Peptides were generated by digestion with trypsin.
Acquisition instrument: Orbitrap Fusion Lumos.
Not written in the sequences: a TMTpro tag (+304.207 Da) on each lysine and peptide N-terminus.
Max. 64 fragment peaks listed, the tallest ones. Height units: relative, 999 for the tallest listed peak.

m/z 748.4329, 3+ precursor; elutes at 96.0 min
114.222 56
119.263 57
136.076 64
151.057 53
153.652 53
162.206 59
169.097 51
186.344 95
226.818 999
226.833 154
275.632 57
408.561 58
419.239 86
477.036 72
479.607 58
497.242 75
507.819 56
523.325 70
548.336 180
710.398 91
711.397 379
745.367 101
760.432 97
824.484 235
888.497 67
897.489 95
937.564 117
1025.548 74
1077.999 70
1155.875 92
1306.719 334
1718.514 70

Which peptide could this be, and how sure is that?
TAAYLLPALQHLLDFPR
Confidence: 99%

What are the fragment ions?
711.397 is b4 | 1306.719 is y11 | 824.484 is b5 | 548.336 is b3 | 937.564 is b6 | 760.432 is y6 | 897.489 is y7 | 419.239 is y3 | 1025.548 is y8 | 136.076 is imm. Y | 169.097 is PA internal

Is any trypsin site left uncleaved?
No.

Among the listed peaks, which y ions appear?
y3, y6, y7, y8 and y11.

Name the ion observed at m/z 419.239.
m/z 419.239 is identified as y3, representing the last 3 residues (FPR), charge 1+.

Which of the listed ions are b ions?
b3, b4, b5 and b6.